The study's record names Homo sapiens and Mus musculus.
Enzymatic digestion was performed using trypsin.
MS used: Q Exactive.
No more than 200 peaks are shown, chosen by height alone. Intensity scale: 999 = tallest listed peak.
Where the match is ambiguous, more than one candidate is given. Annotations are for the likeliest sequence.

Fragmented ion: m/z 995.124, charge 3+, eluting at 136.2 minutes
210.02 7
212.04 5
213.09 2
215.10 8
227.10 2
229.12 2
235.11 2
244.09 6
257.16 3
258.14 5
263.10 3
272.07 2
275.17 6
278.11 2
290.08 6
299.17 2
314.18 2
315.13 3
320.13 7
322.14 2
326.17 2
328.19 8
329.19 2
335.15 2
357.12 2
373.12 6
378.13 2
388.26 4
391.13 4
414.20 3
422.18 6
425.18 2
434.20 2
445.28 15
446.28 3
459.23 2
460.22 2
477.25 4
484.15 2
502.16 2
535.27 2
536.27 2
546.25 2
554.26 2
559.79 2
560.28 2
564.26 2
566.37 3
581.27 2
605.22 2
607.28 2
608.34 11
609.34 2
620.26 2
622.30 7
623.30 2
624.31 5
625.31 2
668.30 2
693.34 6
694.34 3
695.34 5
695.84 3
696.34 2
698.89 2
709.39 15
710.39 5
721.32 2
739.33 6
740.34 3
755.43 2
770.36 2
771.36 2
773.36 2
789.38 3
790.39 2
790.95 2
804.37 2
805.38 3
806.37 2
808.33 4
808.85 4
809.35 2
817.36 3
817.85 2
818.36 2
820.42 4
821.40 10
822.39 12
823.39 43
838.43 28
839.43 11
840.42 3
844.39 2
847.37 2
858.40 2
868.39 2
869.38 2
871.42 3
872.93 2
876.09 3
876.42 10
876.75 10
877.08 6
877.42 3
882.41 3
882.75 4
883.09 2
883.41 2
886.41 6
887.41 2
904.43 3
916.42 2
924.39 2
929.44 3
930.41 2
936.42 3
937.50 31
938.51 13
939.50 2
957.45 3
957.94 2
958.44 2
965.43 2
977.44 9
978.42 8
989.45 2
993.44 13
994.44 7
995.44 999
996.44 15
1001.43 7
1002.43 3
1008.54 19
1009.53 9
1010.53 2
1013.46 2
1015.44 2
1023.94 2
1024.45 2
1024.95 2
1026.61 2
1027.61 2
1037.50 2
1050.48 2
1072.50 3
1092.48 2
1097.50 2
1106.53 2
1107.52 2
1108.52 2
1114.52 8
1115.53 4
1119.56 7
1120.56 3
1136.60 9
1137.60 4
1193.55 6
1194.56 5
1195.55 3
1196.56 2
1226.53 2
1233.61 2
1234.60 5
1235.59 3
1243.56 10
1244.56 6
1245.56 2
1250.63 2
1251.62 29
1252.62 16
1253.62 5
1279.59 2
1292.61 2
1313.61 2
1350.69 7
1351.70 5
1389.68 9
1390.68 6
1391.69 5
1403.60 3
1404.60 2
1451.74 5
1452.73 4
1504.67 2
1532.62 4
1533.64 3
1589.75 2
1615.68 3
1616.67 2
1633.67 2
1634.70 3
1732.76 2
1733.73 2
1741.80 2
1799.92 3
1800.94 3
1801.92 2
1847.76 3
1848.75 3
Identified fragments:
215.10	int VD
229.12	int DL
235.11	int FD-28
244.09	int DQ
257.16	y2-18
258.14	y2-17
263.10	int FD
272.07	int EC(cam)-18
275.17	y2
278.11	int NY
290.08	int EC(cam)
299.17	int QAV
314.18	b3
315.13	int DQA
373.12	int C(cam)ET-18
378.13	int DFD
388.26	y3
391.13	int C(cam)ET
414.20	int VDQA
425.18	int NYF
445.28	y4
446.28	y4 iso1
459.23	b4-18
460.22	b4-17
477.25	b4
559.79	y10-18(2+)
560.28	y10-17(2+)
607.28	b5-17
608.34	y5
624.31	b5
625.31	b5 iso1
709.39	y6
710.39	y6 iso1
721.32	b6-18
739.33	b6
740.34	b6 iso1
808.33	b13-18(2+)
817.36	b13(2+)
817.85	b13(2+) iso1
818.36	b13(2+) iso2
820.42	y7-18
821.40	y7-17
838.43	y7
839.43	y7 iso1
868.39	b7-18
869.38	b7-17
886.41	b7
887.41	b7 iso1
924.39	b15(2+)
937.50	y8
938.51	y8 iso1
939.50	y8 iso2
989.45	precursor-17(3+)
1001.43	b8
1002.43	b8 iso1
1008.54	y9
1009.53	y9 iso1
1010.53	y9 iso2
1015.44	b17-17(2+)
1023.94	b17(2+)
1024.45	b17(2+) iso1
1024.95	b17(2+) iso2
1097.50	b9-17
1114.52	b9
1115.53	b9 iso1
1119.56	y10-17
1120.56	y10-17 iso1
1136.60	y10
1137.60	y10 iso1
1226.53	b10-17
1233.61	y11-18
1234.60	y11-17
1235.59	y11-17 iso1
1243.56	b10
1244.56	b10 iso1
1245.56	b10 iso2
1251.62	y11
1252.62	y11 iso1
1253.62	y11 iso2
1350.69	y12
1351.70	y12 iso1
1403.60	b11
1404.60	b11 iso1
1451.74	y13
1452.73	y13 iso1
1532.62	b12
1533.64	b12 iso1
1615.68	b13-18
1616.67	b13-18 iso1
1633.67	b13
1732.76	b14
1847.76	b15
1848.75	b15 iso1
Potential peptides:
- AKNYFDFDLEC(cam)ETVDQAVETYGLQK [almost certain]
Formula: C132H195N31O46S; Share of listed intensity explained: 26%; Cleavages seen: 21 of 24; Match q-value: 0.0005; Taxon: Homo sapiens; Peptide ends: one end was not made by the enzyme; Order taken from the database: A1-N3, Q24-K25